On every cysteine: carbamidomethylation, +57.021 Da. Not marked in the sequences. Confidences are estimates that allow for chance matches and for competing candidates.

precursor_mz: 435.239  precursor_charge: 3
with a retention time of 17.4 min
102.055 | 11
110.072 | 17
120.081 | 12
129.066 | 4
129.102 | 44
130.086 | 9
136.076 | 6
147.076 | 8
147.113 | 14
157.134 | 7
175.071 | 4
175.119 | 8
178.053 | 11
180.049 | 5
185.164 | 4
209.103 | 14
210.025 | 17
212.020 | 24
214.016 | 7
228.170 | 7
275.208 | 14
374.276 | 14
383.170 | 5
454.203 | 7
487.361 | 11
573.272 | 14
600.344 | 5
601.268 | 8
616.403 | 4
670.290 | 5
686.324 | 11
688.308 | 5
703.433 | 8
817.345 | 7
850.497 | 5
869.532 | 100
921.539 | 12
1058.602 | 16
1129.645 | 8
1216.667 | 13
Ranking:
  SSAHAFSEIVKK (99%)
PTMs: none
Theoretical neutral mass: 1302.6932 Da
Bond coverage: 11 of 11
Species: Acanthamoeba castellanii
Residues the ladder does not order: none
Peaks accounted for:
* 102.055 = immonium E
* 110.072 = immonium H
* 120.081 = immonium F
* 129.102 = y1-H2O
* 130.086 = y1-NH3
* 147.076 = a2
* 147.113 = y1
* 175.071 = b2
* 209.103 = internal-AH
* 228.170 = internal-VK
* 275.208 = y2
* 374.276 = y3
* 383.170 = b4
* 454.203 = b5
* 487.361 = y4
* 601.268 = b6
* 616.403 = y5
* 670.290 = b7-H2O
* 688.308 = b7
* 703.433 = y6
* 817.345 = b8
* 850.497 = y7
* 921.539 = y8
* 1058.602 = y9
* 1129.645 = y10
* 1216.667 = y11

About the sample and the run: organism=Acanthamoeba castellanii str. Neff. Sample conditions: strain: Neff; material: purified mature cyst walls. Protease used: trypsin.